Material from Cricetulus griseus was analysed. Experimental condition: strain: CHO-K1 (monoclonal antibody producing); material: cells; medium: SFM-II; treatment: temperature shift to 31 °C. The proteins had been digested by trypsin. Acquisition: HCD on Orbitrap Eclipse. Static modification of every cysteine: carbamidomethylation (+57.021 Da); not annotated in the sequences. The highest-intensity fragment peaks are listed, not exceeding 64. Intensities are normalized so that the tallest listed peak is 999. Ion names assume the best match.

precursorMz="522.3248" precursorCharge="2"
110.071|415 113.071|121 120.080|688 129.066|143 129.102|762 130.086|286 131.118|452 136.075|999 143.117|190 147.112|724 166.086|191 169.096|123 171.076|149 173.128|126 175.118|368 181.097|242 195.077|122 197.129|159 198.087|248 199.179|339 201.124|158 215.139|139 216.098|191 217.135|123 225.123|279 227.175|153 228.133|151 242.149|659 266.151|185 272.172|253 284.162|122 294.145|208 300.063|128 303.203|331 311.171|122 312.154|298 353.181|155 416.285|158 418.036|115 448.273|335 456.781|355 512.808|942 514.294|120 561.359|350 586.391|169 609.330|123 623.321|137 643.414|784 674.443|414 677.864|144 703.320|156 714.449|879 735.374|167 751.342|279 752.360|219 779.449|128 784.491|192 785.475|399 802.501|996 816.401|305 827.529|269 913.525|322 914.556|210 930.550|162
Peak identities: 129.102 y1-H2O, 130.086 y1-NH3, 147.112 y1, 225.123 b2-NH3, 242.149 b2, 353.181 b3-NH3, 448.273 y4, 456.781 y8-H2O(2+), 561.359 y5, 674.443 y6, 784.491 y7-H2O, 785.475 y7-NH3, 802.501 y7, 913.525 y8-NH3
Best hit: IQQLLSTLK, probability 99%
Modifications: none
Chemical formula: C47H86N12O14
Error: -3.4 ppm
Precursor neutral mass: 1042.635 Da
Order not shown by the fragments: I1-Q2, S6-L8